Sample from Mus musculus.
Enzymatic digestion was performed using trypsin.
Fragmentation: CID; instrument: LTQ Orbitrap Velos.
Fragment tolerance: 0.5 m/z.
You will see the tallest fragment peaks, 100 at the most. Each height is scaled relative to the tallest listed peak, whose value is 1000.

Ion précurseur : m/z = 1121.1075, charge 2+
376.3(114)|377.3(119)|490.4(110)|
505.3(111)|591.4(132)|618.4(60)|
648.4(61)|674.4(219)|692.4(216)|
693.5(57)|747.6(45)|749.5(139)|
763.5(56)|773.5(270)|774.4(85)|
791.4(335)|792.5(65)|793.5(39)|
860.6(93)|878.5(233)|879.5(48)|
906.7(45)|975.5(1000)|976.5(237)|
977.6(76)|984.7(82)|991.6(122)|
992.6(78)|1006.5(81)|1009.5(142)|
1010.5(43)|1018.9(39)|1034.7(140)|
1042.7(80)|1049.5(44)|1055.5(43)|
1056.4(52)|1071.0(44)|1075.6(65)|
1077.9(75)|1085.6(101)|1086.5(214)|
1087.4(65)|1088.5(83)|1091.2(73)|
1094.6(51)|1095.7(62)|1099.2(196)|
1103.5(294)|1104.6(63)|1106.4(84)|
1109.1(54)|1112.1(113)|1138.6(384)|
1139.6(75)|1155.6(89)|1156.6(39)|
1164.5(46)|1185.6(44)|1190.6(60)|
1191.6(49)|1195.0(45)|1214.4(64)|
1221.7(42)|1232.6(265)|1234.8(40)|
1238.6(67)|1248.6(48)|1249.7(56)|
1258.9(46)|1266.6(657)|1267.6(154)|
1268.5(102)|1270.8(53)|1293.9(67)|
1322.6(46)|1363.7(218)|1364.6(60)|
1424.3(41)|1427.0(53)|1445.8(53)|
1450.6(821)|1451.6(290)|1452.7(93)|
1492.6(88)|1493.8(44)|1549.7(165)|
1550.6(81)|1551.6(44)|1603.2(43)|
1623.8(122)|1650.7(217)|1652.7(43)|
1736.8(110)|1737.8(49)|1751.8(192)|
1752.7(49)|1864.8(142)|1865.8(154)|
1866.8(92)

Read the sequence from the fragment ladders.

With m/z 1121.1075 and charge 2+, the precursor has a neutral mass of 2240.200 Da.

The y ions, taken from the C-terminus, build up from water plus a proton (19.018):
y1 376.3: +357.3 = K(+229.16)
y2 505.3: +129.0 = E
y3 618.4: +113.1 = L/I
y4 749.5: +131.1 = M
y6 975.5: +226.0 = perhaps E + P, or L/I + L/I (order unknown)
y7 1103.5: +128.0 = Q
y8 1232.6: +129.1 = E
y10 1450.6: +218.0 = perhaps A + F, or A + M(+15.99), or M + S (order unknown)
y11 1549.7: +99.1 = V
y12 1650.7: +101.0 = T
y13 1751.8: +101.1 = T
y14 1864.8: +113.0 = L/I
Gap between the last y ion and the whole peptide (MH+): 376.4 = F with the terminal +229.16

The b series goes from the N-terminus, and its starting value is a proton (1.007):
b1 377.3: +376.3 = F with the terminal +229.16
b2 490.4: +113.1 = L/I
b3 591.4: +101.0 = T
b4 692.4: +101.0 = T
b5 791.4: +99.0 = V
b7 1009.5: +218.1 = perhaps A + F, or A + M(+15.99), or M + S (order unknown)
b8 1138.6: +129.1 = E
b9 1266.6: +128.0 = Q
b11 1492.6: +226.0 = perhaps E + P, or L/I + L/I (order unknown)
b12 1623.8: +131.2 = M
b13 1736.8: +113.0 = L/I
MH+ less water exceeds the last b ion by 486.4, corresponding to perhaps E + K(+229.16) (order unknown)

These singly charged ions give only part of the sequence: [+229.1629]-FLTTV[218.1 Da]EQ[226.0 Da]MLEK[+229.1629]. Any L could be I.

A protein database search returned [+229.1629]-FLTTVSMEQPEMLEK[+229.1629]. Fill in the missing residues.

Gap 218.1 -> SM (218.073)
Gap 226.0 -> PE (226.095)
Peptide mass: 2240.184 Da (calculated).

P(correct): 99%
Labelled peaks:
m/z 376.3: y1
m/z 377.3: b1
m/z 490.4: b2
m/z 505.3: y2
m/z 591.4: b3
m/z 618.4: y3
m/z 674.4: b4-H2O
m/z 692.4: b4
m/z 693.5: b4 isotope
m/z 749.5: y4
m/z 763.5: a5
m/z 773.5: b5-H2O
m/z 774.4: b5-H2O isotope
m/z 791.4: b5
m/z 792.5: b5 isotope
m/z 878.5: b6 or y5
m/z 975.5: y6
m/z 976.5: y6 isotope
m/z 991.6: b7-H2O
m/z 992.6: b7-H2O isotope
m/z 1009.5: b7
m/z 1010.5: b7 isotope
m/z 1086.5: y7-NH3
m/z 1087.4: y7-NH3 isotope
m/z 1103.5: y7
m/z 1104.6: y7 isotope
m/z 1112.1: p-H2O++
m/z 1138.6: b8
m/z 1139.6: b8 isotope
m/z 1232.6: y8
m/z 1238.6: a9
m/z 1248.6: b9-H2O
m/z 1249.7: b9-NH3
m/z 1266.6: b9
m/z 1267.6: b9 isotope
m/z 1363.7: y9 or b10
m/z 1450.6: y10
m/z 1451.6: y10 isotope
m/z 1492.6: b11
m/z 1493.8: b11 isotope
m/z 1549.7: y11
m/z 1550.6: y11 isotope
m/z 1623.8: b12
m/z 1650.7: y12
m/z 1736.8: b13
m/z 1737.8: b13 isotope
m/z 1751.8: y13
m/z 1752.7: y13 isotope
m/z 1864.8: y14